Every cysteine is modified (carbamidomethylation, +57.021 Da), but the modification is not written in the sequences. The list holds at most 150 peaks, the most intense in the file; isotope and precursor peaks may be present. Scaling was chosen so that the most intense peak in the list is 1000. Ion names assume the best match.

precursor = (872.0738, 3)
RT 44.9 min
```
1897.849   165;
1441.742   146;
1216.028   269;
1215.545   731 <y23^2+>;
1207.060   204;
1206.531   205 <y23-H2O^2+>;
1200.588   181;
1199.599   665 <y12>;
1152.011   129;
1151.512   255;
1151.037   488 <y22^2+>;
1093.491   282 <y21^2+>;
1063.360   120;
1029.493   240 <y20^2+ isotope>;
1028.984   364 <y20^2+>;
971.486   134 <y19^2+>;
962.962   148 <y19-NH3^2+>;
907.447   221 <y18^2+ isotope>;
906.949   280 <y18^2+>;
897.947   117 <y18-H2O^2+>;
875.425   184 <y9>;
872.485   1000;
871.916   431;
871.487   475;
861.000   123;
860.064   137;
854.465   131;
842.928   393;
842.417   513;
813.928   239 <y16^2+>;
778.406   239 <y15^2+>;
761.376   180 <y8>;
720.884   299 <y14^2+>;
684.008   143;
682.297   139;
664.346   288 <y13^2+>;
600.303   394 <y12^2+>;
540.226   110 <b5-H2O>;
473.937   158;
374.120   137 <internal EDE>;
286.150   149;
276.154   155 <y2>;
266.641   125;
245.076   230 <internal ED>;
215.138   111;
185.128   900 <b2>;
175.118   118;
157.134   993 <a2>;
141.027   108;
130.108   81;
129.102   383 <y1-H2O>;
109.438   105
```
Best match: ALEDEDEEGADLKPQVNGAGGKDEK (confidence 0.99)
Modifications: none | Monoisotopic mass: 2613.2042 Da | Mass error: -1.8 ppm | Backbone bonds with an ion: 14 of 24 | Protein match: Pre-mRNA-splicing factor SYF1 (AXG93_2036s1020, A0A176VVV3) | Position in protein: 307-331 | Stretches of unproven order: A1-L2, E8-G9, P14-V16, G18-D23, E24-K25

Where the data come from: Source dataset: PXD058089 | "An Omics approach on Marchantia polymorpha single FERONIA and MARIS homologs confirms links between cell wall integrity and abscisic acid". Biological source: Marchantia polymorpha. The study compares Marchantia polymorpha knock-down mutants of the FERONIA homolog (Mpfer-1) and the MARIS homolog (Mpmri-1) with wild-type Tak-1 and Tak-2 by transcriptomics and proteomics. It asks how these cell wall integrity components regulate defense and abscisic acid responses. Recorded for this sample: run type: fraction series; material: thallus with rhizoids; pooled conditions: Tak-1, Tak-2, Mpfer-1, Mpmri-1; extract: strong cation exchange fractionation; fraction: SCX fraction 5. The peptides come from proteins digested with trypsin. The measurements used Q Exactive Plus as the mass spectrometer and HCD for fragmentation.